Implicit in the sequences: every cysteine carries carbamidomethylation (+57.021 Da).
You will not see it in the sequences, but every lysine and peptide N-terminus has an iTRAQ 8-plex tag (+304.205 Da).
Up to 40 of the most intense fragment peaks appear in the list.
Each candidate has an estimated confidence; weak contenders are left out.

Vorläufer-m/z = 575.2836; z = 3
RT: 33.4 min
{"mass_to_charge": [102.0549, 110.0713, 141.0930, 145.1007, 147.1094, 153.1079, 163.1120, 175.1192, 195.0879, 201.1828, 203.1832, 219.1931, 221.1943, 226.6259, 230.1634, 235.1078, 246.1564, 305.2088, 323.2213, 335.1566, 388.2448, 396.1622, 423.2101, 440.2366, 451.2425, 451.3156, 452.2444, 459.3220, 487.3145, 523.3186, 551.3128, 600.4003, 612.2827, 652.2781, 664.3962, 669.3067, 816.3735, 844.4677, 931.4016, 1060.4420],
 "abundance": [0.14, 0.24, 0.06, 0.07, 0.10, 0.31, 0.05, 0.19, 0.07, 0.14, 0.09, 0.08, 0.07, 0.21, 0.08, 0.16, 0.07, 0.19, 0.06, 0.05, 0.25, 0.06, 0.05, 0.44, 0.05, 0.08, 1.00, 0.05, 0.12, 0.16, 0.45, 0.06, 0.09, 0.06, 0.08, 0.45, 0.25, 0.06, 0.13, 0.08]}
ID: M[Oxidation]VLEN[Deamidated]FGGDGHAR (0.99)
Theoretical neutral mass: 1722.8302 Da
Matched intensity: 66%
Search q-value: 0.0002
Peak identities:
- 175.1192: y1
- 246.1564: y2
- 440.2366: y4
- 612.2827: y6
- 669.3067: y7
- 335.1566: y7++
- 816.3735: y8
- 931.4016: y9
- 1060.4420: y10
- 452.2444: b1
- 551.3128: b2
- 664.3962: b3
- 423.2101: y4-NH3
- 652.2781: y7-NH3
- 487.3145: b2-CH4SO
- 600.4003: b3-CH4SO
- 844.4677: b5-CH4SO
- 523.3186: a2
- 195.0879: int GH
- 102.0549: imm. E
- 110.0713: imm. H

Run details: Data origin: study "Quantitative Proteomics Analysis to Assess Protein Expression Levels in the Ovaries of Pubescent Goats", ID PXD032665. The sample analysed here came from Capra hircus. Conditions of this sample: strain: Anhui white goat; material: ovary; itraq mix: prepubertal and pubertal ovaries. The proteins underwent trypsin digestion. Mass spectrometer used: Q Exactive HF.